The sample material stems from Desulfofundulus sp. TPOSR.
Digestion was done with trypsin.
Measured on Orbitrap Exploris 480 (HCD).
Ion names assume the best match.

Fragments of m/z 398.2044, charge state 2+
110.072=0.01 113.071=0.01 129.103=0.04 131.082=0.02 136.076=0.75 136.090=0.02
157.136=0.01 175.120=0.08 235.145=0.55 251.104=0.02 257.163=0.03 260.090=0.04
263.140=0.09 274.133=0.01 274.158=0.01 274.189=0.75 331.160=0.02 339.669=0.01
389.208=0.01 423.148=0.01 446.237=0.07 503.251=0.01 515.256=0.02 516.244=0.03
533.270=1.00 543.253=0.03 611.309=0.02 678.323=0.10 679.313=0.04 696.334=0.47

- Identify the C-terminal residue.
  It is arginine (R).

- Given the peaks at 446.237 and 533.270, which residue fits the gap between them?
  Gap 87.033: serine (S), residue mass 87.032.

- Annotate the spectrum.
  533.270	y5+
274.189	y2+
136.076	immonium Y
235.145	a2+
696.334	y6+
678.323	y6-H2O+
263.140	b2+
175.120	y1+
446.237	y4+
260.090	internal SGD
679.313	y6-NH3+
257.163	y2-NH3+
516.244	y5-NH3+
515.256	y5-H2O+
251.104	internal YS
339.669	y6-H2O++

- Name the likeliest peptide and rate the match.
  VYSGDVR (prob. 99%)

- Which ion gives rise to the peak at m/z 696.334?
  Ion y6+ is the peak at m/z 696.334: the last 6 residues (YSGDVR), charge 1+.

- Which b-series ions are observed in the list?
  b2.

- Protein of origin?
  ATP synthase epsilon chain (atpC, A0A1M6HP96, Desulfofundulus thermosubterraneus), residues 17 to 23.